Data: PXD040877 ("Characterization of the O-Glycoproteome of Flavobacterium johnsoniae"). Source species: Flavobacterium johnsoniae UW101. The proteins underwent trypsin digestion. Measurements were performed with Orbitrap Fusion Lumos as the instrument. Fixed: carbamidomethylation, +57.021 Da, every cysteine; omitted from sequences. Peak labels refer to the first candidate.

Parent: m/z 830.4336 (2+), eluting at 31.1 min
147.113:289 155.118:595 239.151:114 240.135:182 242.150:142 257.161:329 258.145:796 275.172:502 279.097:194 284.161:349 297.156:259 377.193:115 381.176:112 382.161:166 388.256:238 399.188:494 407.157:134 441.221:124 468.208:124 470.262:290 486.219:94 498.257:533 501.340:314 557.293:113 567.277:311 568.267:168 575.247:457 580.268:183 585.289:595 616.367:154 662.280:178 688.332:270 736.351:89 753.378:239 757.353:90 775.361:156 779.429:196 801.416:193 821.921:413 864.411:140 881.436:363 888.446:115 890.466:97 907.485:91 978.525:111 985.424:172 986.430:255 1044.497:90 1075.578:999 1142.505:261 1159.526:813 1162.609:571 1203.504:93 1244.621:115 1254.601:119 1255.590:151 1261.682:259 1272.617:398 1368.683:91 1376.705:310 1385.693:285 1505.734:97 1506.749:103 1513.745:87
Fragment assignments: 1075.578 -> y9, 1159.526 -> b10, 258.145 -> y2-NH3, 585.289 -> b5, 155.118 -> b1, 1162.609 -> y10, 498.257 -> b4, 275.172 -> y2, 399.188 -> b3, 575.247 -> internal-PAQYD, 821.921 -> parent-NH3++, 1272.617 -> b11, 881.436 -> b8, 284.161 -> b2, 257.161 -> y2-H2O, 501.340 -> y4, 567.277 -> b5-H2O, 1376.705 -> y12, 470.262 -> a4, 147.113 -> y1, 1385.693 -> b12, 688.332 -> internal-PAQYDL, 1142.505 -> b10-NH3, 297.156 -> internal-PAQ, 1261.682 -> y11, 753.378 -> b7, 388.256 -> y3, 779.429 -> y6, 279.097 -> internal-YD, 580.268 -> b10++, 568.267 -> b5-NH3, 382.161 -> b3-NH3, 616.367 -> y5, 1255.590 -> b11-NH3, 242.150 -> internal-IQ, 864.411 -> b8-NH3, 407.157 -> internal-QYD, 441.221 -> b8++, 1254.601 -> b11-H2O, 1244.621 -> a11, 377.193 -> b7++, 557.293 -> a5, 381.176 -> b3-H2O, 978.525 -> y8, 890.466 -> y7-NH3, 907.485 -> y7, 1044.497 -> b9, 736.351 -> b7-NH3, 1513.745 -> b13
Interpretation: (+26)-KEDVSPAQYDLIQK, 90%
Share of listed intensity explained: 88%
Backbone bonds with an ion: 13 of 13
Source protein: Uncharacterized protein (Fjoh_2853, A5FFZ4)
Residues: 25-38
Protein's organism: Flavobacterium johnsoniae
Order not shown by the fragments: none